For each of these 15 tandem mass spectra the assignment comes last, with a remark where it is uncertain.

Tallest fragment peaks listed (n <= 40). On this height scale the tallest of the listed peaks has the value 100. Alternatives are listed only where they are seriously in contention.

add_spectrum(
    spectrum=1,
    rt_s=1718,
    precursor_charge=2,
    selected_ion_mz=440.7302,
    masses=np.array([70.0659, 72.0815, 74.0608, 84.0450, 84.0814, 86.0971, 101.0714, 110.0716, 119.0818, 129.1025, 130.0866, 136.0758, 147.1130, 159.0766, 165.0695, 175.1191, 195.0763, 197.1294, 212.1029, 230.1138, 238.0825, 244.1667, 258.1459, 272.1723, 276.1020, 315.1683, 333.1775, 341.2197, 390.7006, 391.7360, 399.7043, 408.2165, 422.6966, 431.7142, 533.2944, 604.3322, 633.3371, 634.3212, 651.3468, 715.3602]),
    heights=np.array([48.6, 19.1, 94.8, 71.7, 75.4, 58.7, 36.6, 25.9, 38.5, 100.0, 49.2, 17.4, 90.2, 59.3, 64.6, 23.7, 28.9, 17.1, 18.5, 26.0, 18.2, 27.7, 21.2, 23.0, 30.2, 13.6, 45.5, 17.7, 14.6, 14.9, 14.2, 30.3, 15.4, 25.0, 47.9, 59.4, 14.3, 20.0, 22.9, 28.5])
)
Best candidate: TQQQFTK, probability 0.90
Marked peaks: {"74.0608": "a1", "84.0450": "Imm-Q-NH3", "84.0814": "Imm-K-NH3", "101.0714": "Imm-Q", "129.1025": "y1-H2O", "130.0866": "y1-NH3", "147.1130": "y1", "212.1029": "b2-H2O", "230.1138": "b2", "633.3371": "y5-H2O", "634.3212": "y5-NH3", "651.3468": "y5"}

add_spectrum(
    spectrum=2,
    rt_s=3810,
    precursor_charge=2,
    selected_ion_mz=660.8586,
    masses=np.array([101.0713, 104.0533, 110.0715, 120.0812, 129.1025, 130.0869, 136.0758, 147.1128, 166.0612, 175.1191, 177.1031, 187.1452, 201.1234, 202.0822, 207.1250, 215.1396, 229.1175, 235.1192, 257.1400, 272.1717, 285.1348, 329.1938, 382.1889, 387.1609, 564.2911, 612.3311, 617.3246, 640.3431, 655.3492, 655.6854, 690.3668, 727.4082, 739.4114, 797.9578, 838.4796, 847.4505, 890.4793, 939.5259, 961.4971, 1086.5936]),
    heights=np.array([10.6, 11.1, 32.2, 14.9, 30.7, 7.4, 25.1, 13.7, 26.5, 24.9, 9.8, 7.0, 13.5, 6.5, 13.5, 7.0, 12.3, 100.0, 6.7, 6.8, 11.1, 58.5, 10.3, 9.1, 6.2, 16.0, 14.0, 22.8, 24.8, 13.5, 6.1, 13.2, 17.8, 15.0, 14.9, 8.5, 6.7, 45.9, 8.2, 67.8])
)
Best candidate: PHFTVVPVDGPR, probability 0.99
Marked peaks: {"110.0715": "Imm-H", "120.0812": "Imm-F", "175.1191": "y1", "201.1234": "internal-TV", "207.1250": "a2", "235.1192": "b2", "257.1400": "internal-HF-CO", "272.1717": "y2", "285.1348": "internal-HF", "329.1938": "y3", "382.1889": "b3", "564.2911": "b5-H2O", "612.3311": "y11^2", "640.3431": "y6", "739.4114": "y7", "838.4796": "y8", "939.5259": "y9", "1086.5936": "y10"}

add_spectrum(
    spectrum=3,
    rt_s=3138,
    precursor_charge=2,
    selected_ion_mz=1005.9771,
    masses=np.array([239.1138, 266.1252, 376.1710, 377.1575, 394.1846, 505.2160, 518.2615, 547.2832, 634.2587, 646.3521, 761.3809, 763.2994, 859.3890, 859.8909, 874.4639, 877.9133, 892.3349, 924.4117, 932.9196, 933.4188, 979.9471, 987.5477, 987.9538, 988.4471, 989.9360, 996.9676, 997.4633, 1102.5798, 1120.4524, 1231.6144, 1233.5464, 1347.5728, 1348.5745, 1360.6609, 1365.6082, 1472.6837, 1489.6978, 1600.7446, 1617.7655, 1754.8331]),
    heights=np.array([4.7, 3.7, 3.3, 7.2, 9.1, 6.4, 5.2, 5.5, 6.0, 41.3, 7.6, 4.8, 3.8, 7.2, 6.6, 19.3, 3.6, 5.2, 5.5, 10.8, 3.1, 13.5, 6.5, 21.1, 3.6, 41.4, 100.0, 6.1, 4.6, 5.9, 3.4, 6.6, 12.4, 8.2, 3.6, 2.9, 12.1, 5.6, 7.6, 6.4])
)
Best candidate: QQHQEEEDILDVRDEK, probability 0.99
Marked peaks: {"239.1138": "b2-H2O", "266.1252": "internal-QH", "376.1710": "b3-H2O", "377.1575": "b3-NH3", "394.1846": "b3", "505.2160": "b4-NH3", "547.2832": "y4", "634.2587": "b5-NH3", "646.3521": "y5", "761.3809": "y6", "763.2994": "b6-NH3", "859.3890": "b14-H2O^2", "859.8909": "b14-NH3^2", "874.4639": "y7", "877.9133": "y14^2", "892.3349": "b7-NH3", "924.4117": "b15-NH3^2", "932.9196": "b15^2", "933.4188": "b15^2 13C", "987.5477": "y8", "996.9676": "precursor-H2O^2", "997.4633": "precursor-NH3^2", "1102.5798": "y9", "1120.4524": "b9-NH3", "1231.6144": "y10", "1233.5464": "b10-NH3", "1347.5728": "b11-H2O", "1348.5745": "b11-NH3", "1360.6609": "y11", "1365.6082": "b11", "1472.6837": "y12-NH3", "1489.6978": "y12", "1600.7446": "y13-NH3", "1617.7655": "y13", "1754.8331": "y14"}

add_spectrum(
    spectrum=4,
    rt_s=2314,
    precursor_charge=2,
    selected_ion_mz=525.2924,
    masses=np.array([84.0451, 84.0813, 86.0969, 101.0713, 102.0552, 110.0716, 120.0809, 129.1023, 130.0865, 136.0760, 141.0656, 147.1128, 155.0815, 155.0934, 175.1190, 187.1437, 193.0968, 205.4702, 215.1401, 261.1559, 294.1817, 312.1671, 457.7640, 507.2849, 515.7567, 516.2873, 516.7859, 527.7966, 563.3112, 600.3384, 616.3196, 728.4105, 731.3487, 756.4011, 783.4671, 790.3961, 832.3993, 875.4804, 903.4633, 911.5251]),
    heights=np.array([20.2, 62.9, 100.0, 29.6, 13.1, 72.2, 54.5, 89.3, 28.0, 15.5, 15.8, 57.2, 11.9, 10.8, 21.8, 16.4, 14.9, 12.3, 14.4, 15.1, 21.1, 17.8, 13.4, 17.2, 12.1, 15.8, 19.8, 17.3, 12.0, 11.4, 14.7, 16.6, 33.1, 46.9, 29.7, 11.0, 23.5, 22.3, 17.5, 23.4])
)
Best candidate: RPTVSSQFK, probability 0.90
Marked peaks: {"84.0451": "Imm-Q-NH3", "84.0813": "Imm-K-NH3", "101.0713": "Imm-Q", "120.0809": "Imm-F", "129.1023": "y1-H2O", "130.0865": "y1-NH3", "147.1128": "y1", "294.1817": "y2", "516.2873": "precursor-H2O^2", "516.7859": "precursor-NH3^2", "756.4011": "b7", "903.4633": "b8"}

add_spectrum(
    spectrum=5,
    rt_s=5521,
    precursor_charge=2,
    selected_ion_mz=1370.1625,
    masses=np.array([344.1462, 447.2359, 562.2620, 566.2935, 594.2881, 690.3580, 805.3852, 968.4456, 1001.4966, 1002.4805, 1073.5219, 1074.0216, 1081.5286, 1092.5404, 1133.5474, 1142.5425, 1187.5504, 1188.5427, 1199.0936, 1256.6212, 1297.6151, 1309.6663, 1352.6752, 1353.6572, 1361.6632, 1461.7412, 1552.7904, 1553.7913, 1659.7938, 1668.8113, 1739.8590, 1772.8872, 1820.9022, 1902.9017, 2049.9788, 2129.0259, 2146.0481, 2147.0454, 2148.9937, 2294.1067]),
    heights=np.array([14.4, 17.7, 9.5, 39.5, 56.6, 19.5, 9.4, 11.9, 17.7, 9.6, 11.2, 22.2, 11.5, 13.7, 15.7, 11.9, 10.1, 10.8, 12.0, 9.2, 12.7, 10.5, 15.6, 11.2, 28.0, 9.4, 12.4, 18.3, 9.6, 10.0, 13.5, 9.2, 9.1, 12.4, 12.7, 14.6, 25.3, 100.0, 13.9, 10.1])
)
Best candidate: LDDIHPFYADLMNILYDKDHYK, probability 0.90
Marked peaks: {"344.1462": "b3", "447.2359": "y3", "562.2620": "y4", "566.2935": "a5", "594.2881": "b5", "690.3580": "y5", "805.3852": "y6", "968.4456": "y7", "1073.5219": "y17^2", "1074.0216": "y17^2 13C", "1081.5286": "y8", "1133.5474": "y18-NH3^2", "1187.5504": "b10", "1361.6632": "precursor-NH3^2", "1552.7904": "y12", "1553.7913": "y12 13C", "2049.9788": "b17", "2129.0259": "y17-NH3", "2146.0481": "y17"}

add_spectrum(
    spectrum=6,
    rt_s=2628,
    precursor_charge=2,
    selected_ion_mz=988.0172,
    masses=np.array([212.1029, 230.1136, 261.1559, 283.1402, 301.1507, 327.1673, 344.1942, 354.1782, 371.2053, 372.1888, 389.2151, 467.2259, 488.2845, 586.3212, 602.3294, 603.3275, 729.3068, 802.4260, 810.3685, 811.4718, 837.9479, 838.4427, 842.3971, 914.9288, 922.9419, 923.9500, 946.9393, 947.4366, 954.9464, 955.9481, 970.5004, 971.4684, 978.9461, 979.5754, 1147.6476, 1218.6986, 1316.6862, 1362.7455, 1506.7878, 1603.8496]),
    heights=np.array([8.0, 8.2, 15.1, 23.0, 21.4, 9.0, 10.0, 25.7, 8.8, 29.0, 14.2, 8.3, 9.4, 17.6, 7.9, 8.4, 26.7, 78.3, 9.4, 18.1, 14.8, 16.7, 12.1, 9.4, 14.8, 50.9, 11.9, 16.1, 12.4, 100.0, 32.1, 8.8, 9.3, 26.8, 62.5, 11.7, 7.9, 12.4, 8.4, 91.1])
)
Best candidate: GATAAPGSGSAPAPAPKPEAAAK, probability 0.90
Marked peaks: {"212.1029": "b3-H2O", "230.1136": "b3", "283.1402": "b4-H2O", "301.1507": "b4", "327.1673": "internal-SAPA", "344.1942": "a5", "354.1782": "b5-H2O", "372.1888": "b5", "586.3212": "y6", "802.4260": "y18^2", "810.3685": "b11-H2O", "811.4718": "y8", "837.9479": "y19^2", "838.4427": "y19^2 13C", "979.5754": "y10", "1147.6476": "y12", "1218.6986": "y13", "1362.7455": "y15", "1506.7878": "y17", "1603.8496": "y18"}

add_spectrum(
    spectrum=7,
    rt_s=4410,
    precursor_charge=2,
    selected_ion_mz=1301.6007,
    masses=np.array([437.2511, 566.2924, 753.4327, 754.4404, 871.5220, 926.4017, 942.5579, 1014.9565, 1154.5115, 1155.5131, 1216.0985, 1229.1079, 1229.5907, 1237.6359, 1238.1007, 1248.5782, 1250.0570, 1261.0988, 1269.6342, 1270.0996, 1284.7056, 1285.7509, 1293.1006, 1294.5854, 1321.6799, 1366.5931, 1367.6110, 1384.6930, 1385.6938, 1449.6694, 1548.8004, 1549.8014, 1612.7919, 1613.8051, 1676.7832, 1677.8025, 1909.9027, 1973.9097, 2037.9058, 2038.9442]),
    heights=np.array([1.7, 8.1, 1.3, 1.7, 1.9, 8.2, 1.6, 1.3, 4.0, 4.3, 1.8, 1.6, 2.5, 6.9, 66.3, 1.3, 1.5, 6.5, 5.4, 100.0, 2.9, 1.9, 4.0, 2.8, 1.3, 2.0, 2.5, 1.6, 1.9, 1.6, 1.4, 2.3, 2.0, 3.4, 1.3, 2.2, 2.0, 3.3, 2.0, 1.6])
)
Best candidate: AAGLATM(ox)ISTM(ox)RPDIDNMDEYVR, probability 0.60
Marked peaks: {"437.2511": "y3", "566.2924": "y4", "926.4017": "y7", "1154.5115": "y9", "1155.5131": "y9 13C", "1366.5931": "y11", "1384.6930": "b14-CH4SO", "1385.6938": "b14-CH4SO 13C", "1612.7919": "b16-CH4SO", "1613.8051": "b16-CH4SO 13C", "1676.7832": "b16"}

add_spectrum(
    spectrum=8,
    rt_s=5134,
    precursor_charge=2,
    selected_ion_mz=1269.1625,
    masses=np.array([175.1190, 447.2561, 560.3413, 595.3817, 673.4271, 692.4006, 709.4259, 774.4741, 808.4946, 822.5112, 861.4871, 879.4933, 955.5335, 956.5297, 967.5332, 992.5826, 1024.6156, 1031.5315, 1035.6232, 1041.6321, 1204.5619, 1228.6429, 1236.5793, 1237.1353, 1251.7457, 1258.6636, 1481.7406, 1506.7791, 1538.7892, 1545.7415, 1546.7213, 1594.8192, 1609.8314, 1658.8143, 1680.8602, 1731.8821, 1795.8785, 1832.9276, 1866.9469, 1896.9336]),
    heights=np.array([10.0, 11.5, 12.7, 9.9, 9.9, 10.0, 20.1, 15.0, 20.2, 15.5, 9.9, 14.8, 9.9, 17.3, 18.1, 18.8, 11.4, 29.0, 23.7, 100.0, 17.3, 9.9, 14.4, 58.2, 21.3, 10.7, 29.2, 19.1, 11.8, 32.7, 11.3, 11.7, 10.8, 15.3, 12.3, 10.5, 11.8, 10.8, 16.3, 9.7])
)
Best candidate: VDSILLTHIGDDNLPGINSM(ox)LQR, probability 0.90
Marked peaks: {"175.1190": "y1", "861.4871": "b8-H2O", "879.4933": "b8", "967.5332": "y9-CH4SO", "992.5826": "b9", "1031.5315": "y9", "1258.6636": "y11", "1481.7406": "y14-CH4SO", "1506.7791": "b14", "1545.7415": "y14", "1594.8192": "y15-CH4SO", "1658.8143": "y15", "1731.8821": "y16-CH4SO", "1795.8785": "y16", "1832.9276": "y17-CH4SO", "1896.9336": "y17"}

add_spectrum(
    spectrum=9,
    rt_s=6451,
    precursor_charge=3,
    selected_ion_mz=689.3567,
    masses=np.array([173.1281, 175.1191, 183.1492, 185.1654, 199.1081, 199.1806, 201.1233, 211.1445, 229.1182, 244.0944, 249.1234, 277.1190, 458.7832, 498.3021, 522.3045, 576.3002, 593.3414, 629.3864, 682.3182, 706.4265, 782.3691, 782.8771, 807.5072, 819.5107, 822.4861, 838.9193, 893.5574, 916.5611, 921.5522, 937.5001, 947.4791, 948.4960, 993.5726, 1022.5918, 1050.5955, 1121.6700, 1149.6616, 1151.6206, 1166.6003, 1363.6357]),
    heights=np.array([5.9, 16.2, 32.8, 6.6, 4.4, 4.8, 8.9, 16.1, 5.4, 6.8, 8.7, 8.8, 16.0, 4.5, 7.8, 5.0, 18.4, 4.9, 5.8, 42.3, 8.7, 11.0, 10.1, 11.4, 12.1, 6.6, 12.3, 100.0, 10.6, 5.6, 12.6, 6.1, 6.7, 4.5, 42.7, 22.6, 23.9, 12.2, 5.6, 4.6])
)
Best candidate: EFLLSLDDSVDETEAVKR, probability 0.90
Marked peaks: {"175.1191": "y1", "249.1234": "a2", "277.1190": "b2", "682.3182": "y12^2", "782.3691": "y14^2", "782.8771": "y14^2 13C", "838.9193": "y15^2", "947.4791": "y8", "1363.6357": "b12"}

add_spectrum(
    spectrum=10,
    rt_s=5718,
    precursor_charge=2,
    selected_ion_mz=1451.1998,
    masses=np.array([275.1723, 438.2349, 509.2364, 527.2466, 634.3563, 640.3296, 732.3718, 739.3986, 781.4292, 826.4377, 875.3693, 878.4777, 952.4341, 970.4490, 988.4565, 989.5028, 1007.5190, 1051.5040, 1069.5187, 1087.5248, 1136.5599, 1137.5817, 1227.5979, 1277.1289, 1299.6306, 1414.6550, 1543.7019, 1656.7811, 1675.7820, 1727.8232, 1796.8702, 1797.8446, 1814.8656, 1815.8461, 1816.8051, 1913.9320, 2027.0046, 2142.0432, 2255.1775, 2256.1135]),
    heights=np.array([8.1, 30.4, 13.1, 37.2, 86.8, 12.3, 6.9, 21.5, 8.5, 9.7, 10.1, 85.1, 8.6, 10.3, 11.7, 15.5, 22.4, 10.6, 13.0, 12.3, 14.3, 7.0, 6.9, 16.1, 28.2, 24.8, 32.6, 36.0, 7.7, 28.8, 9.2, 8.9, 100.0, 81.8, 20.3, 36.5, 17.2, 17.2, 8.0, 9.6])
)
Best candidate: SSSSPGGSLDLVSALEDYEEPFPVYQK, probability 0.99
Marked peaks: {"275.1723": "y2", "438.2349": "y3", "527.2466": "internal-PGGSLD", "634.3563": "y5", "732.3718": "internal-PFPVYQ", "781.4292": "y6", "875.3693": "b10", "878.4777": "y7", "970.4490": "b11-H2O", "988.4565": "b11", "989.5028": "y8-H2O", "1007.5190": "y8", "1069.5187": "b12-H2O", "1087.5248": "b12", "1136.5599": "y9", "1227.5979": "b14-H2O", "1277.1289": "y23^2", "1299.6306": "y10", "1414.6550": "y11", "1543.7019": "y12", "1656.7811": "y13", "1727.8232": "y14", "1797.8446": "y15-NH3", "1814.8656": "y15", "1913.9320": "y16", "2027.0046": "y17", "2142.0432": "y18"}

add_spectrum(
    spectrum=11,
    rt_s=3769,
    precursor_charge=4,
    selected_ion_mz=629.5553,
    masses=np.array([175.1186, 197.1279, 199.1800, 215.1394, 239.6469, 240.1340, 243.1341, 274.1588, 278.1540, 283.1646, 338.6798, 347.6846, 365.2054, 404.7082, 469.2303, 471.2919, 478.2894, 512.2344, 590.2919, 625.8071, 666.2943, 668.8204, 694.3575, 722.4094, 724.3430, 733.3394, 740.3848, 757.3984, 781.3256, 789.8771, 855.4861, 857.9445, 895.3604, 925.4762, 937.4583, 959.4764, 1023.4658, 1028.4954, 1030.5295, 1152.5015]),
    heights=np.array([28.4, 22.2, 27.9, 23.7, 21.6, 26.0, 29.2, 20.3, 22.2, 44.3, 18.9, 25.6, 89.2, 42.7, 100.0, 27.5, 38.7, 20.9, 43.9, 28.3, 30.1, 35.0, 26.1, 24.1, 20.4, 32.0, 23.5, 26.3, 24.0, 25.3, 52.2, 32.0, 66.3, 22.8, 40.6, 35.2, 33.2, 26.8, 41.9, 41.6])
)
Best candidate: RAHLSENELEALEKNDMEQMK, probability 0.99
Marked peaks: {"215.1394": "internal-EL-CO", "239.6469": "b4^2", "243.1341": "internal-EL", "274.1588": "b5-H2O^2", "278.1540": "y2", "283.1646": "b5^2", "338.6798": "b6-H2O^2", "347.6846": "b6^2", "365.2054": "b3", "404.7082": "b7^2", "469.2303": "b8^2", "478.2894": "b4", "512.2344": "y8^2", "590.2919": "b10^2", "625.8071": "b11^2", "666.2943": "y5", "668.8204": "y11^2", "694.3575": "b6", "724.3430": "y12-H2O^2", "733.3394": "y12^2", "781.3256": "y6", "789.8771": "y13^2", "895.3604": "y7", "937.4583": "b8", "1023.4658": "y8", "1152.5015": "y9"}

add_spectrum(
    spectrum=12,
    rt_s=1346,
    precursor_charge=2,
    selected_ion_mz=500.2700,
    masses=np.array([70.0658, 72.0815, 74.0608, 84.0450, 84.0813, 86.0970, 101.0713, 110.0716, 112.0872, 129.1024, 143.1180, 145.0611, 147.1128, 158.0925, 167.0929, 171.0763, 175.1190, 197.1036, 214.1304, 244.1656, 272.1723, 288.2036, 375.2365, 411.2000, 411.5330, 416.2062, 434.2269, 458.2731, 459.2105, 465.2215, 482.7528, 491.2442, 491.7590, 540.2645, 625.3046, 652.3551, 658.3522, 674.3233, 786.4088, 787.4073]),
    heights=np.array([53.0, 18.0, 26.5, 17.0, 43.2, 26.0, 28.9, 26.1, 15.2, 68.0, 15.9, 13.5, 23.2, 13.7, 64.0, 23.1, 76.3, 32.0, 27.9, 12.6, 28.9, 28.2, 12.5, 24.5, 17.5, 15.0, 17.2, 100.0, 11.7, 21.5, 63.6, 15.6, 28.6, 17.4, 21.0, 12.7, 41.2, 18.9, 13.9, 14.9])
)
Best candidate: GRQPGEVTR, probability 0.99
Marked peaks: {"70.0658": "Imm-P", "72.0815": "Imm-V", "74.0608": "Imm-T", "84.0450": "Imm-E-H2O", "101.0713": "Imm-Q", "112.0872": "Imm-R-NH3", "158.0925": "y1-NH3", "175.1190": "y1", "197.1036": "b2-NH3", "214.1304": "b2", "375.2365": "y3", "491.7590": "precursor-NH3^2", "625.3046": "b6", "658.3522": "y6", "786.4088": "y7"}

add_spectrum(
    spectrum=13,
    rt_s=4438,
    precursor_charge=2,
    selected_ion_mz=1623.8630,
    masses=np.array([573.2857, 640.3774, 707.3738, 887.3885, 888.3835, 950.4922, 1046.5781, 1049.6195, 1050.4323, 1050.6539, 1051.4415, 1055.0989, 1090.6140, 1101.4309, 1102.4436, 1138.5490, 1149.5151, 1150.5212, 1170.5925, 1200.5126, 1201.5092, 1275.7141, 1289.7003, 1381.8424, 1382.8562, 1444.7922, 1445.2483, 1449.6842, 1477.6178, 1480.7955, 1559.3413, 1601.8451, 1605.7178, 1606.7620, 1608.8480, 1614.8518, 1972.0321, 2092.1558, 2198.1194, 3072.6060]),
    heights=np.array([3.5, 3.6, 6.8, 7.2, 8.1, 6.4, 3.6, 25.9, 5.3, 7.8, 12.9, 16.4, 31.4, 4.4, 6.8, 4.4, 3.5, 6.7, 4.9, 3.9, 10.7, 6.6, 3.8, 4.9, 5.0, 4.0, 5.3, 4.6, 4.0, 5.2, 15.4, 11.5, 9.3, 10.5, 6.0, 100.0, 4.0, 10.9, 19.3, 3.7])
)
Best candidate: ESAAPAAAPTAEAPPPSVVTRPEPQALPSPAIR, probability 0.90
Marked peaks: {"640.3774": "y6", "1046.5781": "y20-NH3^2", "1049.6195": "y10", "1055.0989": "y20^2", "1090.6140": "y21^2", "1138.5490": "b13", "1275.7141": "y12", "1289.7003": "y25^2", "1444.7922": "y29^2", "1559.3413": "y32^2", "1614.8518": "precursor-H2O^2", "1972.0321": "b21", "2092.1558": "y20-NH3", "2198.1194": "b23", "3072.6060": "b32"}

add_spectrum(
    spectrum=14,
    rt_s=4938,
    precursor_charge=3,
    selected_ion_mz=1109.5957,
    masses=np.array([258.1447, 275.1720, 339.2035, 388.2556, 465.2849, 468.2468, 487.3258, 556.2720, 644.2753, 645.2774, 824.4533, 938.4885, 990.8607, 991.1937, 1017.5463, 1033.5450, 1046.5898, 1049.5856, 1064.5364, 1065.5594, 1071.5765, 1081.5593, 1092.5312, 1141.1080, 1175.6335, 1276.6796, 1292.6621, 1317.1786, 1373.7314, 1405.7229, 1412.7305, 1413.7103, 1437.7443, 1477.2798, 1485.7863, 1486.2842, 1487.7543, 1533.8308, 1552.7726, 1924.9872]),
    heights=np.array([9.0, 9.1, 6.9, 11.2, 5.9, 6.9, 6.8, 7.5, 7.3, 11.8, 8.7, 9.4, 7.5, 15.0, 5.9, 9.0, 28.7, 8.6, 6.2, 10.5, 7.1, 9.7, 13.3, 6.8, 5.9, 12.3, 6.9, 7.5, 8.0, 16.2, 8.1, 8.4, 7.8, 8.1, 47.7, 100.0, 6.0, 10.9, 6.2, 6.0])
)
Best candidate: DIKPQLELIEDEEKLKETEPVEAYVIQK, probability 0.90
Marked peaks: {"258.1447": "y2-NH3", "275.1720": "y2", "339.2035": "b3-H2O", "388.2556": "y3", "468.2468": "internal-PQLE", "487.3258": "y4", "824.4533": "b7", "990.8607": "y25^3", "991.1937": "y25^3 13C", "1017.5463": "b17-NH3^2", "1046.5898": "y9", "1065.5594": "y18-H2O^2", "1175.6335": "y10", "1276.6796": "y11", "1405.7229": "y12", "1477.2798": "y25-NH3^2", "1485.7863": "y25^2", "1486.2842": "y25^2 13C", "1533.8308": "y13", "1552.7726": "b13"}

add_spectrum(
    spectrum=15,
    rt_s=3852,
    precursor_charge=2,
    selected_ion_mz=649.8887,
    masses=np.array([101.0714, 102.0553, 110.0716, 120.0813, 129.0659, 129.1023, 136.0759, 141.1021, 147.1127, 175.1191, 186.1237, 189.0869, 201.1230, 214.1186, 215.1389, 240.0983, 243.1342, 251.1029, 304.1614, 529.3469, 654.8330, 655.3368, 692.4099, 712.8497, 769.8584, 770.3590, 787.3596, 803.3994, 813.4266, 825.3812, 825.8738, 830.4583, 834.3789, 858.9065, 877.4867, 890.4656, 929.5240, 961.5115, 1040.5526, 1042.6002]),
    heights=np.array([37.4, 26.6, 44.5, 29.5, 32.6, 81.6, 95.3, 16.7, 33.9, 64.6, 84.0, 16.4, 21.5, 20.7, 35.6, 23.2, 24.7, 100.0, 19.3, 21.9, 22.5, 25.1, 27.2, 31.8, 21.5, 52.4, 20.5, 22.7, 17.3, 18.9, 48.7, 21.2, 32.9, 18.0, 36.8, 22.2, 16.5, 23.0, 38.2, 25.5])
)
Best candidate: KQLVAGDIVLDK, probability 0.90
Marked peaks: {"101.0714": "Imm-Q", "129.1023": "y1-H2O", "147.1127": "y1", "813.4266": "y8-NH3", "830.4583": "y8", "929.5240": "y9", "1042.6002": "y10"}

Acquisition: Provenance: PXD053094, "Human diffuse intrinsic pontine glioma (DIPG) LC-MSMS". This sample is of Homo sapiens origin. The study examines how H3.3K27M oncohistones drive CREB5/ID1 expression to sustain stem-like states in diffuse intrinsic pontine glioma cells, and how CREB5 cooperates with BRG1. Flag-tag immunoprecipitation coupled with mass spectrometry was used to identify interaction partners of a Flag-tagged bait, compared with an empty-vector control. Conditions of this sample: material: anti-Flag immunoprecipitate from whole-cell lysate; extract: Flag affinity pull-down, SDS-PAGE gel bands. Proteins were subjected to digestion with trypsin. Instrument and fragmentation method: Q Exactive HF, HCD.